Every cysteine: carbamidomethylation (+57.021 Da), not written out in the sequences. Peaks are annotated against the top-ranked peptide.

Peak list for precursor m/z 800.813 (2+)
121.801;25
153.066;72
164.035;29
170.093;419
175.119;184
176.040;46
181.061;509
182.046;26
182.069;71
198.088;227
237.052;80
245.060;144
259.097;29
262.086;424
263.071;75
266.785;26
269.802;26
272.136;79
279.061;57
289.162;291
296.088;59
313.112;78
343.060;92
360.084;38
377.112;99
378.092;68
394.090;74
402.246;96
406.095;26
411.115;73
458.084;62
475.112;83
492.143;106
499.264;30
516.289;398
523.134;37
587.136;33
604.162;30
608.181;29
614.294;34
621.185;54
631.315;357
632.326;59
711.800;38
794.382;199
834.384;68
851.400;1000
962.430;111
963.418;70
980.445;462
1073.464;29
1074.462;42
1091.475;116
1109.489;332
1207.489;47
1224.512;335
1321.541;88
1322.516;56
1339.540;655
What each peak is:
mz,ion
175.119,y1
289.162,y2
402.246,y3
516.289,y4
631.315,y5
794.382,y6
851.400,y7
980.445,y8
1109.489,y9
1224.512,y10
1339.540,y11
262.086,b2
377.112,b3
492.143,b4
621.185,b5
272.136,y2-NH3
499.264,y4-NH3
614.294,y5-NH3
962.430,y8-H2O
963.418,y8-NH3
1091.475,y9-H2O
1207.489,y10-NH3
1321.541,y11-H2O
1322.516,y11-NH3
198.088,b2-CH4SO
245.060,b2-NH3
313.112,b3-CH4SO
360.084,b3-NH3
475.112,b4-NH3
604.162,b5-NH3
263.071,internal-M[+15.9949]D
Best match: NM[+15.9949]DDEEGYDNINR (confident, 99%)
Molecular formula: C62H93N19O29S
Theoretical neutral mass: 1599.6107 Da
Backbone bonds with an ion: 11 of 12
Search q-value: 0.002
Species: Plasmodium falciparum
Measured neutral mass: 1599.611 Da
Order taken from the database: N1-M2

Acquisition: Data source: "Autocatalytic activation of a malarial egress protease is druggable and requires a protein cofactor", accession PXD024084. Sampled organism(s): Plasmodium falciparum 3D7. Sample details: material: schizonts (in human erythrocytes); extract: anti-HA immunoprecipitate, SDS-PAGE gel band; fraction: gel band C. The digest was prepared with trypsin. Which instrument and fragmentation? Orbitrap Fusion Lumos and HCD.